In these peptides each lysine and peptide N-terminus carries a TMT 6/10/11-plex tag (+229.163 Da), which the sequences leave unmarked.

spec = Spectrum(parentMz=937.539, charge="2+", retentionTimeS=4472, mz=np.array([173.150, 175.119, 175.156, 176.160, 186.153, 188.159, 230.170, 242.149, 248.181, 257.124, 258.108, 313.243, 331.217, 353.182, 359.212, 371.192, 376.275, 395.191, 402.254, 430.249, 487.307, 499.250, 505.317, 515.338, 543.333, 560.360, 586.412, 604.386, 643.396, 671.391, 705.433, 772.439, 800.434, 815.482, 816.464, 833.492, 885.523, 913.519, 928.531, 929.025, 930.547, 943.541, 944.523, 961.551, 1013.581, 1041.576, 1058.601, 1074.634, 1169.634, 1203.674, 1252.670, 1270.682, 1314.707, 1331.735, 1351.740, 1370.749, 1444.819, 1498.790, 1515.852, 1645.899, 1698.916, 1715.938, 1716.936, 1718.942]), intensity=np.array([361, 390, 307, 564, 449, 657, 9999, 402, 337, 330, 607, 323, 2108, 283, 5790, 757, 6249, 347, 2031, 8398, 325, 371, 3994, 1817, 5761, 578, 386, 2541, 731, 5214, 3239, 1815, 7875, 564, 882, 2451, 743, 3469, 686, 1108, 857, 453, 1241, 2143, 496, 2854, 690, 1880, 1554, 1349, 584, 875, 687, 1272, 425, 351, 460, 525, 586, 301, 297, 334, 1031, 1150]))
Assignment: EAIQELQQTVEK
Estimated confidence: almost certain, 99%
Other contenders: none in contention
Modifications: only the fixed ones | Theoretical neutral mass: 1873.0562 Da | Intensity explained: 91% | Bond coverage: 11 of 11 | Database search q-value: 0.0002 | Order taken from the database: none
Assignments: 230.170 [whole tag] | 242.149 [int. IQ] | 257.124 [int. QQ] | 258.108 [int. QE] | 331.217 [a1] | 353.182 [int. IQE-18] | 359.212 [b1] | 371.192 [int. IQE] | 376.275 [y1] | 402.254 [a2] | 430.249 [b2] | 487.307 [y2-18] | 499.250 [int. QELQ] | 505.317 [y2] | 515.338 [a3] | 543.333 [b3] | 604.386 [y3] | 643.396 [a4] | 671.391 [b4] | 705.433 [y4] | 772.439 [a5] | 800.434 [b5] | 815.482 [y5-18] | 816.464 [y5-17] | 833.492 [y5] | 885.523 [a6] | 913.519 [b6] | 928.531 [precursor-18(2+)] | 929.025 [precursor-17(2+)] | 943.541 [y6-18] | 944.523 [y6-17] | 961.551 [y6] | 1013.581 [a7] | 1041.576 [b7] | 1074.634 [y7] | 1169.634 [b8] | 1203.674 [y8] | 1252.670 [b9-18] | 1270.682 [b9] | 1314.707 [y9-17] | 1331.735 [y9] | 1351.740 [b10-18] | 1444.819 [y10] | 1498.790 [b11] | 1515.852 [y11]

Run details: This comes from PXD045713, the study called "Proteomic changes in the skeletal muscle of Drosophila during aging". Organism: Drosophila melanogaster. Sample details: run type: fraction series; strain: w1118; material: thorax (skeletal muscle), male; mixed conditions: age 1 week and 8 weeks; fraction: 10. Protease used: trypsin. Fragmentation was carried out by HCD, with Orbitrap Fusion as the instrument.